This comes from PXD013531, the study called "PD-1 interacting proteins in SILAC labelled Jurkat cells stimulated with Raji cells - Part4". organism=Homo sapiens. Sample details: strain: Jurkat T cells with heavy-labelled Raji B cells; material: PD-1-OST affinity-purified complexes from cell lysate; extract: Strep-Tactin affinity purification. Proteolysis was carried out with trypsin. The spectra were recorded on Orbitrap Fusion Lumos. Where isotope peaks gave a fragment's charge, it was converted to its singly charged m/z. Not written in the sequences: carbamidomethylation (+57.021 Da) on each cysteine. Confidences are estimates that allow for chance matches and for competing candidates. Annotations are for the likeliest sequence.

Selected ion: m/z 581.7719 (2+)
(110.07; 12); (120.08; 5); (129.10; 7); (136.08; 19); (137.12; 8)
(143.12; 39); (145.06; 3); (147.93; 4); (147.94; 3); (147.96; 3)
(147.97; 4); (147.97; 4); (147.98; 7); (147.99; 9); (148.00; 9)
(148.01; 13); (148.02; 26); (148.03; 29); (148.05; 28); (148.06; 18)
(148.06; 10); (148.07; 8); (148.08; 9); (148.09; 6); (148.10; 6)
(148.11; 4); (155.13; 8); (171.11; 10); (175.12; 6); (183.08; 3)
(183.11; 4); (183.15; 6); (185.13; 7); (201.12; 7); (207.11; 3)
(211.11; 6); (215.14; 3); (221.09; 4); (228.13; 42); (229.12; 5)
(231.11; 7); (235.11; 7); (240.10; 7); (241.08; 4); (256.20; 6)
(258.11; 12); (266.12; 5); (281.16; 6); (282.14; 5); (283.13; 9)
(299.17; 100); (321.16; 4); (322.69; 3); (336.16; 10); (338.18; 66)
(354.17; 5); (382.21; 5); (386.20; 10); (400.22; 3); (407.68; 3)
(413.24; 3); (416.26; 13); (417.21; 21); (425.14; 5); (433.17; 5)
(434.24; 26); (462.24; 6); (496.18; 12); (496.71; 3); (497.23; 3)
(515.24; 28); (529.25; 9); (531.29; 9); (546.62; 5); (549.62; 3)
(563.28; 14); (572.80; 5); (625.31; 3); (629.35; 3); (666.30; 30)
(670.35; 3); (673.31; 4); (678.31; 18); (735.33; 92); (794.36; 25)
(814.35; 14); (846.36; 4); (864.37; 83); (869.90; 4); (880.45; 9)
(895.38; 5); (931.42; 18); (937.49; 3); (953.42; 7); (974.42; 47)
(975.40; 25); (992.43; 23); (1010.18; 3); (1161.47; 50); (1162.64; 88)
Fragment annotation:
299.17	b3
735.33	y6
864.37	y7
974.42	y8-H2O
143.12	a2
515.24	y4
975.40	y8-NH3
992.43	y8
136.08	Y immonium
678.31	y5
386.20	y3
171.11	b2
185.13	y1
281.16	b3-H2O
282.14	b3-NH3
846.36	y7-H2O
496.71	y8^2
497.23	y4-H2O
Top hit: GLQEGYENSR(+10.01) (0.99)
Mass error: +0.2 ppm
Matched intensity: 37%
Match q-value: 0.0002
Protein: (E3-independent) E2 ubiquitin-conjugating enzyme (UBE2O, Q9C0C9)
Location: 1089-1098
Measured neutral mass: 1161.529 Da
Residues whose order the peaks leave open: G1-L2, N8-S9